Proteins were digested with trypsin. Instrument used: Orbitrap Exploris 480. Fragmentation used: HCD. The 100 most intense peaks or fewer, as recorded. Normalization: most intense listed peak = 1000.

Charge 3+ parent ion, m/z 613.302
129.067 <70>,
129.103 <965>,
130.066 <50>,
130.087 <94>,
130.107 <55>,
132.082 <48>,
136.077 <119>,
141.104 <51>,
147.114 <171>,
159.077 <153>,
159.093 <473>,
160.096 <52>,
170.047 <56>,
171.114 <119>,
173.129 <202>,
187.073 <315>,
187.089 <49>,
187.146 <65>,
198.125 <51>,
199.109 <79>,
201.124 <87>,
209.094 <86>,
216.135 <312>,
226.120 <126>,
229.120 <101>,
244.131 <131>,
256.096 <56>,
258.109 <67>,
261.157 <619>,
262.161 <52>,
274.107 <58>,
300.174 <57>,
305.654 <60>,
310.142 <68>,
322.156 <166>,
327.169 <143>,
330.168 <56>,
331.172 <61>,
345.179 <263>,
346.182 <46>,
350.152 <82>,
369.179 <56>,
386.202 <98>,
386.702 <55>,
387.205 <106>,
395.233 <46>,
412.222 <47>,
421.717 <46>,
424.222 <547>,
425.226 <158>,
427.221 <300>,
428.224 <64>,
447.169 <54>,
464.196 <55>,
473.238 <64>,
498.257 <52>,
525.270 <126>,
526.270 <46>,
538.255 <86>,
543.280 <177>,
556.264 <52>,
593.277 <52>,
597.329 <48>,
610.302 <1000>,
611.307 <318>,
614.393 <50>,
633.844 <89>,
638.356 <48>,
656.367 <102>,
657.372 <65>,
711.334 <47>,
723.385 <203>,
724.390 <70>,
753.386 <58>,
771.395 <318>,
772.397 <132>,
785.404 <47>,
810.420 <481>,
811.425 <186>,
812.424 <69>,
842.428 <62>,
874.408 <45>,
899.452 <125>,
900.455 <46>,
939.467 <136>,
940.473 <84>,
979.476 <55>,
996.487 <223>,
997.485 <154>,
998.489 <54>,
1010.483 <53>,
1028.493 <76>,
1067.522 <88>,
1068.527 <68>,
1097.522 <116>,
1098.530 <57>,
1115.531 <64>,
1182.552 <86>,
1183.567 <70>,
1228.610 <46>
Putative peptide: SKEPTLDAGESIWYNK
Match confidence: near certain
Other possibilities: nothing close
Chemical formula: C82H124N20O28
Theoretical neutral mass: 1836.8894 Da
Matched intensity: 88%
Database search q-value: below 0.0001
Order not shown by the fragments: S1-K2, P4-T5
Annotation: 147.114 y1, 261.157 y2, 424.222 y3, 610.302 y4, 305.654 y4++, 723.385 y5, 810.420 y6, 939.467 y7, 996.487 y8, 1067.522 y9, 1182.552 y10, 216.135 b2, 345.179 b3, 543.280 b5, 656.367 b6, 771.395 b7, 386.202 b7++, 842.428 b8, 421.717 b8++, 899.452 b9, 1028.493 b10, 1115.531 b11, 1228.610 b12, 129.103 y1-H2O, 130.087 y1-NH3, 244.131 y2-NH3, 593.277 y4-NH3, 198.125 b2-H2O, 199.109 b2-NH3, 327.169 b3-H2O, 525.270 b5-H2O, 638.356 b6-H2O, 753.386 b7-H2O, 1010.483 b10-H2O, 1097.522 b11-H2O, 129.067 internal AG, 159.077 internal DA-CO, 173.129 internal SI-CO, 187.073 internal DA, 201.124 internal SI, 229.120 internal LD, 256.096 internal GES-H2O, 258.109 internal AGE, 274.107 internal GES, 300.174 internal IW, 322.156 internal WY-CO, 330.168 internal TLD, 350.152 internal WY, 387.205 internal SIW, 427.221 internal PTLD, 464.196 internal WYN, 498.257 internal PTLDA, 136.077 imm(Y), 159.093 imm(W), 130.107 y1-H2O 13C, 160.096 imm(W) 13C, 262.161 y2 13C, 346.182 b3 13C, 386.702 b7++ 13C, 425.226 y3 13C, 428.224 internal PTLD 13C, 526.270 b5-H2O 13C, 611.307 y4 13C, 657.372 b6 13C, 724.390 y5 13C, 772.397 b7 13C, 811.425 y6 13C, 812.424 y6 13C2, 900.455 b9 13C, 940.473 y7 13C, 997.485 y8 13C, 998.489 y8 13C2, 1068.527 y9 13C, 1098.530 b11-H2O 13C